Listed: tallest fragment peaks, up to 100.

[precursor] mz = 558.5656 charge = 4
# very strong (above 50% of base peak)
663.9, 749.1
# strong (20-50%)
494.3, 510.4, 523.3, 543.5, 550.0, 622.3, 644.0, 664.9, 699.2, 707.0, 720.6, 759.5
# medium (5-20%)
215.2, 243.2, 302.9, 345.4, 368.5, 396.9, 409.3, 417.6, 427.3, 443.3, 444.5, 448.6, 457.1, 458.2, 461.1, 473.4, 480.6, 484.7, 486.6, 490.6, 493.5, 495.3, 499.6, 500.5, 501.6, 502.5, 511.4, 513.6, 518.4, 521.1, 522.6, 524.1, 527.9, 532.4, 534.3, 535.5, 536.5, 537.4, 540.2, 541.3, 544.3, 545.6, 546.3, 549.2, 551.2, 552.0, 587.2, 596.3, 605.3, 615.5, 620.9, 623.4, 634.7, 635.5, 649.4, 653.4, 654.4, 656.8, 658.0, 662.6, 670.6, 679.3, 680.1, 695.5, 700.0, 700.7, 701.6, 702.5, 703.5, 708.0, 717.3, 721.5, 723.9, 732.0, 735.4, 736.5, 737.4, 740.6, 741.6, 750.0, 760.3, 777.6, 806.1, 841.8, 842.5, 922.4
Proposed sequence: LEK[Carbamidomethyl]PFSNEGKPLVIQFTVK
Match confidence: possible, 40%
Other candidates: LE[Carbamidomethyl]KPFSNEGKPLVIQFTVK (unlikely, 15%); LEKPFSNEGK[Carbamidomethyl]PLVIQFTVK (unlikely, 10%); other (unlikely, 35%)
Too few site-determining ions to place the modification firmly.
Measured neutral mass: 2230.233 Da
Peak labels (best match): 215.2 = a2; 243.2 = b2; 494.3 = y4; 495.3 = y4 M+1; 605.3 = y5-NH3; 615.5 = y11 2+; 622.3 = y5; 623.4 = y5 M+1; 663.9 = y17 3+; 707.0 = y18 3+; 735.4 = y6; 749.1 = b13 2+; 759.5 = b6; 760.3 = b6 M+1

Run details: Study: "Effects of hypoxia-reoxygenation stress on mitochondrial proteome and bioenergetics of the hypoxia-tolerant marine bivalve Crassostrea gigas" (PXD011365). The sample was prepared from Magallana gigas. Recorded for this sample: material: gill mitochondria; extract: phosphoprotein-enriched mitochondrial proteins. Peptides were generated by digestion with trypsin. Fragmentation by CID. Fragments were measured at unit resolution, so match them within 0.5 m/z.